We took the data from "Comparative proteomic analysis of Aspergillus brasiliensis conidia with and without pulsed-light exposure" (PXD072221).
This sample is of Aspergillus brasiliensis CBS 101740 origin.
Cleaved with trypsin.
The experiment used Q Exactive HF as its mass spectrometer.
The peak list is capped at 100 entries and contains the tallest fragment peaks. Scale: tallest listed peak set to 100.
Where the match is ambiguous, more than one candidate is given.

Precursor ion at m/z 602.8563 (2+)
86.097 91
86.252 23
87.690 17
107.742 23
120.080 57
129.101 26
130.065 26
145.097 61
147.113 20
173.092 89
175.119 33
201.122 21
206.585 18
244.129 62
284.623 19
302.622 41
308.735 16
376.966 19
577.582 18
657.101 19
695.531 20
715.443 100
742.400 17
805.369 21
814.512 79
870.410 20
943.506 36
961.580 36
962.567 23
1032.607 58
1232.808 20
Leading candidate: TAAFVLNILSR [0.99]
Monoisotopic mass: 1203.6976 Da; Mass error: +0.4 ppm; Bonds covered: 5 of 10; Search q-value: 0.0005; Source protein: RNA helicase (ASPBRDRAFT_47350, A0A1L9U831); Residues: 127-137; Neutral mass: 1203.698 Da; Order not fixed by the main ion series: T1-A2, L6-S10
Ions assigned: imm L/I 86.097, imm F 120.080, a2 145.097, b2 173.092, y1 175.119, int LS 201.122, b3 244.129, y6 715.443, y7 814.512, y8 961.580